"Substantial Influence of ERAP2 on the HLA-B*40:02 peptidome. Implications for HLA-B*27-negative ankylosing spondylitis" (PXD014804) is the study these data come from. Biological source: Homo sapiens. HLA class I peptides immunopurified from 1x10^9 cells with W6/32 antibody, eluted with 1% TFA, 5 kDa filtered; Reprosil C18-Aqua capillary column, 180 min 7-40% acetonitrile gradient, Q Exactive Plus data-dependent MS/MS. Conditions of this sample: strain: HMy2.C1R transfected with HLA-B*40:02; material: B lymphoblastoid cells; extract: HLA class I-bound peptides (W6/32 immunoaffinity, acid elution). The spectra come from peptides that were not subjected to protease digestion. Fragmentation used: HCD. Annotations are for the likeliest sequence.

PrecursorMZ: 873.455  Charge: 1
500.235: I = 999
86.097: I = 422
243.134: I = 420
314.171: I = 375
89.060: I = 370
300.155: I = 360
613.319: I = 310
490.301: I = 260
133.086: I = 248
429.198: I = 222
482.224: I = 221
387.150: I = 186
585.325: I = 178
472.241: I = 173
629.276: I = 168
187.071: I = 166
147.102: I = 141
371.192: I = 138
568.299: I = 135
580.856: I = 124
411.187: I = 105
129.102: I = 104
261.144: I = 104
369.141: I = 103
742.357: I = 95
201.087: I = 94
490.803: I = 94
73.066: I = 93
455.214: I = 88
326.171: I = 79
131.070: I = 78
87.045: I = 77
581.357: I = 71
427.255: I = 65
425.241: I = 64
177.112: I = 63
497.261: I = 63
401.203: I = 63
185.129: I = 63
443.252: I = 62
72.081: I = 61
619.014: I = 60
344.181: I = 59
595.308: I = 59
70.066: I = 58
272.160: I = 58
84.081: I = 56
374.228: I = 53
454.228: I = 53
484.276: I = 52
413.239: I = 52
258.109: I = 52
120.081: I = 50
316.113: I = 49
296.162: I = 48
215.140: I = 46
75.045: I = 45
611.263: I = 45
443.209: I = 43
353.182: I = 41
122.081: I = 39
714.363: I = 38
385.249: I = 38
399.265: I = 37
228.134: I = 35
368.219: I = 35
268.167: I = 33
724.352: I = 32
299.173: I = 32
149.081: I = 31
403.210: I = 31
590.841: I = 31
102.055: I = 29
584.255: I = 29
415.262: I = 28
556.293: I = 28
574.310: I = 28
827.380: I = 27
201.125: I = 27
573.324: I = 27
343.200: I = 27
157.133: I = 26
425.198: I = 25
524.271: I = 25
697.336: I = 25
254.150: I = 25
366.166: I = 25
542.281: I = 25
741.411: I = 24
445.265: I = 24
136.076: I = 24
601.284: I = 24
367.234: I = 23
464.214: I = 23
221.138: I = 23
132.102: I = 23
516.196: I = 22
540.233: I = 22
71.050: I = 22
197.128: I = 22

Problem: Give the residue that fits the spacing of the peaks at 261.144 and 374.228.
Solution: It works out to 113.084, which fits leucine or isoleucine (L/I) (residue mass 113.084).

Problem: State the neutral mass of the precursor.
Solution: 872.448 Da, calculated as (m/z − 1.00728) × 1.

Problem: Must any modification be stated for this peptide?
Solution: No.

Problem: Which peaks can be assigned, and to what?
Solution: y1 = 132.102 | y2 = 261.144 | y3 = 374.228 | y4 = 445.265 | y5 = 574.310 | b2 = 187.071 | b3 = 300.155 | b4 = 429.198 | b5 = 500.235 | b6 = 613.319 | b7 = 742.357 | y2-H2O = 243.134 | y4-H2O = 427.255 | y5-H2O = 556.293 | b4-H2O = 411.187 | b5-H2O = 482.224 | b6-H2O = 595.308 | b7-H2O = 724.352 | a3 = 272.160 | a4 = 401.203 | a5 = 472.241 | a6 = 585.325 | a7 = 714.363 | int IEA-H2O = 296.162 | int IEA = 314.171 | imm L/I = 86.097 | imm E = 102.055

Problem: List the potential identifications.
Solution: GEIEAIEL
P(correct): 99%

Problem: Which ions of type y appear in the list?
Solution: y1, y2, y3, y4 and y5.

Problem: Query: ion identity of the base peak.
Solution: The signal at m/z 500.235 is annotated b5: the first 5 residues (GEIEA), charge 1+.

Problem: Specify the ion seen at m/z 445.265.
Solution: m/z 445.265 is identified as y4, representing the last 4 residues (AIEL), charge 1+.

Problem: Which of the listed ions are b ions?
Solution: b2, b3, b4, b5, b6 and b7.